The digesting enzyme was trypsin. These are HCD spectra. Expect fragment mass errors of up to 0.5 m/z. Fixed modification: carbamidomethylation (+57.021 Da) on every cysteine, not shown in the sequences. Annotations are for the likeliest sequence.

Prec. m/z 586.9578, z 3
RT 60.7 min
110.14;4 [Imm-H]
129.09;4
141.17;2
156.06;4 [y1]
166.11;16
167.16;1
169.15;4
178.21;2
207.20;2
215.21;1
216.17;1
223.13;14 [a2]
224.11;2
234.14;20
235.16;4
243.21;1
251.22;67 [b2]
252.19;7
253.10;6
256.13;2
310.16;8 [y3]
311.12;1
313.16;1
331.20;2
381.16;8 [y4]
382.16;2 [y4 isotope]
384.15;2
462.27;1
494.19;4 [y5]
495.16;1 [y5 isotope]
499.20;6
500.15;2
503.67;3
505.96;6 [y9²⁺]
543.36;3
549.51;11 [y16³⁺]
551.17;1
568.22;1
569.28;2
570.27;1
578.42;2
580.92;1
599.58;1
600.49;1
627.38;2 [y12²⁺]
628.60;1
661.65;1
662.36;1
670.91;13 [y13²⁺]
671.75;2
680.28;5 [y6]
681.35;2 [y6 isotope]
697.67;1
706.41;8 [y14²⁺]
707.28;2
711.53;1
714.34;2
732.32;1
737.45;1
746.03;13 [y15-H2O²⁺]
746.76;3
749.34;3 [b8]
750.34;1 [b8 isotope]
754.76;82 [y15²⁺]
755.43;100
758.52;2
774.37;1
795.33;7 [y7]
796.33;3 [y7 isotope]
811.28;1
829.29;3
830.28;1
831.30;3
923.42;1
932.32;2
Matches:
* LHPASGADSKDWLAGPH, 99%
Mods: none
Chemical formula: C78H115N23O24
Calculated mass: 1757.8485 Da
Share of listed intensity explained: 53%
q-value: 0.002
Precursor neutral mass: 1757.852 Da